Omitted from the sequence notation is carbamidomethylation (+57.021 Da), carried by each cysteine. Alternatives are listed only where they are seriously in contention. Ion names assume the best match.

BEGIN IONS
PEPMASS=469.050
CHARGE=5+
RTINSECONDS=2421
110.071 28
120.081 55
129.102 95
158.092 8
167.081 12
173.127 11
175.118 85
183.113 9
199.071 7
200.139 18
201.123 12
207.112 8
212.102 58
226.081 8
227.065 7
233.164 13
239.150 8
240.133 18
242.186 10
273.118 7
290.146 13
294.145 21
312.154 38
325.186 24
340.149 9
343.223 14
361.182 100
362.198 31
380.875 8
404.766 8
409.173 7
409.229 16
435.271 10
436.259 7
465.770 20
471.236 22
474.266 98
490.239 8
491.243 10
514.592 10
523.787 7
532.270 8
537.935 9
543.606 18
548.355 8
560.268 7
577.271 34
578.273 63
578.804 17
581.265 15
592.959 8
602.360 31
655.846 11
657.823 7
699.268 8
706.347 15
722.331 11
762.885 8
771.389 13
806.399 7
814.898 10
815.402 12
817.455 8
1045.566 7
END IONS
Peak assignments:
175.118,y1+ +R
290.146,y2+ +D
361.182,y3+ +A
474.266,y4+ +I
602.360,y5+ +K
817.455,y7+ +SQ
409.229,y7++
465.770,y8++ +L
1045.566,y9+ +D
655.846,y11++ +HQ
771.389,y14++ +GSS
514.592,y14+++
814.898,y15++ +S
543.606,y15+++
212.102,b2+ +PN
325.186,b3+ +I
706.347,b13++
471.236,b13+++
762.885,b14++ +L
806.399,b15++ +S
537.935,b15+++
158.092,y1-NH3+
273.118,y2-NH3+
578.804,y10-NH3++
435.271,b4-H2O+
436.259,b4-NH3+
548.355,b5-H2O+
173.127,int. LS-CO
183.113,int. LS-H2O
201.123,int. LS
242.186,int. IK
110.071,imm H
120.081,imm F
815.402,y15++ iso1
Interpretation: PNIKIFSGSSHQDLSQKIADR
P(correct): 99%
Alternatives: n/a
Modified residues: none
Backbone bonds with an ion: 14 of 20
Order not fixed by the main ion series: P1-N2, K4-F6, G8-S10, H11-Q12

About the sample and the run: Organism of origin: Homo sapiens. The digest was prepared with trypsin. Fragmentation technique: HCD.